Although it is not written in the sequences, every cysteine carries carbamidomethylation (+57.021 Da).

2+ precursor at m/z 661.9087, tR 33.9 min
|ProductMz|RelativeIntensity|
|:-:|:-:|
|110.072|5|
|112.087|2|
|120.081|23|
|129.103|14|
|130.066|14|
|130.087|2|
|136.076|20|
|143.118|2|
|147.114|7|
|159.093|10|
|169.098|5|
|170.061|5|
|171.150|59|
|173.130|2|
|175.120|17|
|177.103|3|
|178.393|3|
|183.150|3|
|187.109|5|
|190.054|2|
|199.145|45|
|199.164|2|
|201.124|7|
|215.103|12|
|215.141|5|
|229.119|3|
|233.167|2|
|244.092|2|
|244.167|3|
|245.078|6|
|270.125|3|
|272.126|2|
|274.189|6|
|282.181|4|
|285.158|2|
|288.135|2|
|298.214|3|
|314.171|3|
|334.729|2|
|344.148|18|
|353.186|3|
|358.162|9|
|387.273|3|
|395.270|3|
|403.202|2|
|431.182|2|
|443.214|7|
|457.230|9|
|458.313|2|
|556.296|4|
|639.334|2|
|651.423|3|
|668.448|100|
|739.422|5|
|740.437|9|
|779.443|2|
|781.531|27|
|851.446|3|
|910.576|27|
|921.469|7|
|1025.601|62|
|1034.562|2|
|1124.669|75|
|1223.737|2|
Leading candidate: VVVDELPLAIVR
How sure: high, 99%
Other candidates: none
Formula: C61H107N15O17 | Monoisotopic mass: 1321.7969 Da | Precursor mass error: +4.5 ppm | Share of listed intensity explained: 73% | Cleavages seen: 10 of 11 | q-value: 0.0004 | Precursor neutral mass: 1321.803 Da
Annotation: y6 = 668.448 | y10 = 1124.669 | y9 = 1025.601 | a2 = 171.150 | b2 = 199.145 | y7 = 781.531 | y8 = 910.576 | internal VDE = 344.148 | y1 = 175.120 | internal VD = 215.103 | internal DEL = 358.162 | internal VDEL = 457.230 | internal VVDE = 443.214 | y2 = 274.189 | internal DE = 245.078 | internal VD-CO = 187.109 | internal PLA = 282.181 | internal VVD = 314.171 | y6-NH3 = 651.423 | y3 = 387.273 | b3 = 298.214 | internal LPLA = 395.270 | y6^2 = 334.729 | y4 = 458.313 | y11 = 1223.737 | Imm-R-NH3 = 112.087

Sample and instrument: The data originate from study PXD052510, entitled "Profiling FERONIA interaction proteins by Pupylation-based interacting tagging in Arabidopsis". The sample analysed here came from Arabidopsis thaliana. The protease used was trypsin. Mass spectrometer: Orbitrap Fusion Lumos. Fragmentation method: HCD.